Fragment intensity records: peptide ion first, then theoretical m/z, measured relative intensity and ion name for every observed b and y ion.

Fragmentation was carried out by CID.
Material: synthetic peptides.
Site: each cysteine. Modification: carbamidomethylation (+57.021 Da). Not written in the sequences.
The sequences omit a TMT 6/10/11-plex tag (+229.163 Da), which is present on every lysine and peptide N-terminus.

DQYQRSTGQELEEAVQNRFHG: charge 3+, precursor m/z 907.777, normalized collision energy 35
345.197 42 b1+,
360.167 3 y3+,
460.743 12 b5++,
464.741 2 y8++,
473.256 10 b2+,
504.259 2 b6++,
516.268 3 y4+,
529.262 12 y9++,
554.783 2 b7++,
583.294 3 b8++,
593.784 3 y10++,
630.311 13 y5+,
636.319 13 b3+,
647.323 18 b9++,
650.326 5 y11++,
711.844 83 b10++,
714.847 7 y12++,
758.369 42 y6+,
764.378 22 b4+,
768.386 40 b11++,
778.876 13 y13++,
807.387 8 y14++,
832.908 100 b12++,
857.438 33 y7+,
897.429 32 b13++,
928.475 40 y8+,
932.947 67 b14++,
979.477 7 y17++,
982.482 33 b15++,
1007.511 5 b6+,
1043.507 5 y18++,
1046.511 27 b16++,
1057.517 37 y9+,
1103.532 27 b17++,
1108.558 3 b7+,
1125.038 12 y19++,
1165.580 7 b8+,
1181.583 28 b18++,
1186.560 20 y10+,
1189.068 22 y20++,
1255.117 7 b19++,
1293.639 3 b9+,
1299.644 20 y11+,
1422.681 2 b10+,
1428.687 3 y12+,
1535.765 3 b11+,
1801.846 3 y16+

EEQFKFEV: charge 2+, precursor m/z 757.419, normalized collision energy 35
359.213 12 b1+,
488.255 17 b2+,
560.824 40 b5++,
616.314 13 b3+,
634.358 47 b6++,
698.879 100 b7++,
751.455 5 y4+,
763.382 4 b4+,
898.524 12 y5+,
1026.582 17 y6+,
1120.640 2 b5+,
1155.625 14 y7+,
1267.709 2 b6+

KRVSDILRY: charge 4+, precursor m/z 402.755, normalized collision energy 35
248.515 3 b2+++,
310.548 3 b4+++,
348.890 100 b5+++,
386.585 6 b6+++,
424.280 6 b7+++,
451.266 11 y3+,
564.350 20 y4+

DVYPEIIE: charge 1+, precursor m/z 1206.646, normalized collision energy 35
345.197 8 b1+,
444.266 23 b2+,
503.271 1 y4+,
600.324 6 y5+,
607.329 86 b3+,
704.382 4 b4+,
763.387 6 y6+,
833.424 65 b5+,
862.456 1 y7+,
946.508 99 b6+,
1059.592 100 b7+

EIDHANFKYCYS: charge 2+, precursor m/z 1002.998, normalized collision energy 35
359.213 13 b1+,
472.297 9 b2+,
587.324 100 b3+,
605.792 4 y7++,
707.398 33 b8++,
709.840 4 y9++,
724.383 16 b4+,
767.353 3 y10++,
788.930 22 b9++,
795.420 13 b5+,
823.895 29 y11++,
868.945 25 b10++,
909.463 10 b6+,
949.465 16 y5+,
950.477 47 b11++,
1056.531 7 b7+,
1096.533 11 y6+,
1210.576 21 y7+,
1281.614 23 y8+,
1413.789 2 b8+,
1418.672 92 y9+,
1533.699 13 y10+,
1646.783 7 y11+

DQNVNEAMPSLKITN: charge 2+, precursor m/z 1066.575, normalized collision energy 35
345.197 10 b1+,
473.256 8 b2+,
587.299 22 b3+,
686.367 21 b4+,
704.450 8 y4+,
800.410 22 b5+,
817.534 3 y5+,
893.482 94 b12++,
904.567 3 y6+,
929.453 44 b6+,
950.024 40 b13++,
1000.490 97 b7+,
1001.619 92 y7+,
1131.530 100 b8+,
1132.660 56 y8+,
1203.697 19 y9+,
1228.583 2 b9+,
1315.615 13 b10+,
1332.740 7 y10+,
1428.699 10 b11+,
1446.782 17 y11+,
1545.851 4 y12+,
1659.894 3 y13+,
1787.952 3 y14+

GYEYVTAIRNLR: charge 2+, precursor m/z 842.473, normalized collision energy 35
287.192 10 b1+,
288.203 4 y2+,
402.246 15 y3+,
422.262 15 y7++,
450.255 19 b2+,
553.327 17 y9++,
558.347 4 y4+,
579.298 79 b3+,
641.853 21 b9++,
671.431 6 y5+,
698.875 19 b10++,
699.380 25 y11++,
742.361 100 b4+,
755.417 54 b11++,
942.477 31 b6+,
1013.514 27 b7+,
1105.648 40 y9+,
1126.598 21 b8+,
1234.690 4 y10+,
1282.699 12 b9+,
1396.742 8 b10+,
1397.754 6 y11+,
1509.826 31 b11+

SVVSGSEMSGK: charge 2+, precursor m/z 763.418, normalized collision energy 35
317.202 30 b1+,
376.276 30 y1+,
416.271 58 b2+,
433.297 19 y2+,
434.226 4 y6++,
506.253 3 y8++,
515.339 51 b3+,
520.329 31 y3+,
555.787 4 y9++,
602.371 30 b4+,
605.321 6 y10++,
651.370 43 y4+,
659.393 18 b5+,
746.425 48 b6+,
780.412 13 y5+,
867.444 19 y6+,
875.467 39 b7+,
924.466 43 y7+,
1006.508 21 b8+,
1011.498 100 y8+,
1093.540 15 b9+,
1110.566 60 y9+,
1150.561 9 b10+,
1209.635 22 y10+

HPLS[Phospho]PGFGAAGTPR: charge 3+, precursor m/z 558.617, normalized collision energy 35
175.119 4 y1+,
272.172 7 y2+,
286.661 1 y6++,
289.187 1 b3++,
315.172 2 y7++,
367.229 51 b1+,
372.686 11 b4++,
373.219 7 y3+,
388.706 2 y8++,
417.217 2 y9++,
421.212 3 b5++,
430.241 35 y4+,
449.723 30 b6++,
464.282 13 b2+,
465.743 59 y10++,
501.278 53 y5+,
523.257 78 b7++,
549.242 29 y11++,
551.768 23 b8++,
572.315 23 y6+,
577.366 25 b3+,
587.286 42 b9++,
605.784 58 y12++,
622.805 24 b10++,
629.337 100 y7+,
651.316 4 b11++,
654.311 26 y13++,
701.840 6 b12++,
744.364 3 b4+,
750.366 7 b13++,
776.405 16 y8+,
833.426 8 y9+,
898.439 2 b6+,
930.479 12 y10+,
1097.478 2 y11+

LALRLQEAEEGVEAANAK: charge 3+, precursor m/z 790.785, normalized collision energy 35
342.242 3 b4++,
343.254 6 b1+,
376.276 19 y1+,
398.784 1 b5++,
414.291 3 b2+,
447.313 19 y2+,
462.813 2 b6++,
527.375 14 b3+,
561.356 33 y3+,
562.853 13 b8++,
623.827 2 y10++,
627.374 28 b9++,
632.393 35 y4+,
659.346 2 y11++,
683.477 9 b4+,
691.896 48 b10++,
703.430 40 y5+,
720.406 66 b11++,
723.867 2 y12++,
769.941 50 b12++,
796.561 2 b5+,
832.473 30 y6+,
834.462 100 b13++,
844.439 2 y14++,
869.980 71 b14++,
905.499 48 b15++,
922.489 3 y15++,
924.619 3 b6+,
931.541 5 y7+,
962.521 29 b16++,
979.031 3 y16++,
988.562 18 y8+,
998.039 12 b17++,
1014.550 13 y17++,
1053.662 6 b7+,
1117.605 6 y9+,
1124.699 4 b8+,
1246.648 1 y10+,
1253.741 4 b9+,
1317.685 3 y11+,
1382.784 4 b10+,
1439.806 6 b11+,
1538.874 3 b12+,
1667.917 2 b13+